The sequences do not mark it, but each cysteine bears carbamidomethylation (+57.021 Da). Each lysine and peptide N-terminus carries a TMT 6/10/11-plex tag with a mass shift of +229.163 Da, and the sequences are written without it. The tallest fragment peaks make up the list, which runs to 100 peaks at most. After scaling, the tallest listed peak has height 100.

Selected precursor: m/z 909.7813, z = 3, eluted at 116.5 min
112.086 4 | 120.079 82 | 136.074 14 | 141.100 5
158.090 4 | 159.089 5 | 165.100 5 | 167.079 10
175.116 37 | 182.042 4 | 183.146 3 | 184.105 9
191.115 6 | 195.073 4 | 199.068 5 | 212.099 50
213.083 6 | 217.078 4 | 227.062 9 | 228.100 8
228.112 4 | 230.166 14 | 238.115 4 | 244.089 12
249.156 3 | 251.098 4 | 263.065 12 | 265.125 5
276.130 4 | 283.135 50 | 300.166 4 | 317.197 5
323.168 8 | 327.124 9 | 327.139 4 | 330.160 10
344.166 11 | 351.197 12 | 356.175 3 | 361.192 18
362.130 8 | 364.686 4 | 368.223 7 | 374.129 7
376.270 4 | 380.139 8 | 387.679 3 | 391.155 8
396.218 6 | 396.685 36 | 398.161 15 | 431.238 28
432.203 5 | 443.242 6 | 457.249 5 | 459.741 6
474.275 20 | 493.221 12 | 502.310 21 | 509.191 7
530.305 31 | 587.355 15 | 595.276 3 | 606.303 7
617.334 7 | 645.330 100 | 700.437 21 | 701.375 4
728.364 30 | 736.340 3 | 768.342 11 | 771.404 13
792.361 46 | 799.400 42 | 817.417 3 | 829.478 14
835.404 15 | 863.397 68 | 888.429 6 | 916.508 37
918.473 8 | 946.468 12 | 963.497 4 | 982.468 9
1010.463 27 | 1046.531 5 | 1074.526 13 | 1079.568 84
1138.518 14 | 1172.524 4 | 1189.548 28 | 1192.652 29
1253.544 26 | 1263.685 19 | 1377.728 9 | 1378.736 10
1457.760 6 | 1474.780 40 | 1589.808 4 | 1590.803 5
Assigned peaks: 112.086 = imm(R-NH3), 120.079 = imm(F), 136.074 = imm(Y), 158.090 = y1-NH3, 159.089 = imm(W), 175.116 = y1, 184.105 = int(PN-CO), 199.068 = int(SE-H2O), 212.099 = int(PN), 213.083 = int(DP), 217.078 = int(SE), 230.166 = intact tag, 244.089 = int(QD), 251.098 = int(YS), 263.065 = int(DM[Oxidation]), 276.130 = int(FQ), 283.135 = int(PNA), 300.166 = int(LW), 317.197 = b1, 327.124 = int(DPN), 330.160 = int(SEL), 344.166 = y2-NH3, 361.192 = y2, 362.130 = int(VDM[Oxidation]), 380.139 = int(YSE), 391.155 = int(FQD), 396.218 = int(PNAI), 398.161 = int(DPNA), 431.238 = b2, 443.242 = int(SELI), 457.249 = y3-NH3, 474.275 = y3, 493.221 = int(IYSE), 502.310 = a3, 530.305 = b3, 587.355 = y4, 617.334 = a4, 645.330 = b4, 700.437 = y5, 728.364 = b5-CH4SO, 792.361 = b5, 799.400 = b6-CH4SO, 829.478 = y6, 835.404 = a6, 863.397 = b6, 916.508 = y7, 946.468 = b7-CH4SO, 982.468 = a7, 1010.463 = b7, 1074.526 = b8-CH4SO, 1079.568 = y8, 1138.518 = b8, 1189.548 = b9-CH4SO, 1192.652 = y9, 1253.544 = b9, 1263.685 = y10, 1377.728 = y11, 1378.736 = y11 iso1, 1457.760 = y12-NH3, 1474.780 = y12, 1589.808 = y13, 1590.803 = y13 iso1
Top hit: SNVDM[Oxidation]AFQDPNAIYSELILWR
How sure: very high, 99%
PTMs: oxidation on M5; Explained intensity: 84%; Cleavages seen: 20 of 20; Protein match: DmX-like protein 1 (Dmxl1, Q6PNC0); Position in protein: 687-707; Organism: Mus musculus; Order not fixed by the main ion series: none

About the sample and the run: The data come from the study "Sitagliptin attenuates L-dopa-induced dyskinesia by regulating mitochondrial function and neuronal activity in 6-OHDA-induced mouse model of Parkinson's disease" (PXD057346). Sample organism: Mus musculus. Sample conditions: run type: fraction series; material: striatum; mixed conditions: vehicle + L-dopa and sitagliptin + L-dopa; fraction: fraction 03. Protease used: trypsin. Data were collected with HCD fragmentation on Orbitrap Exploris 240.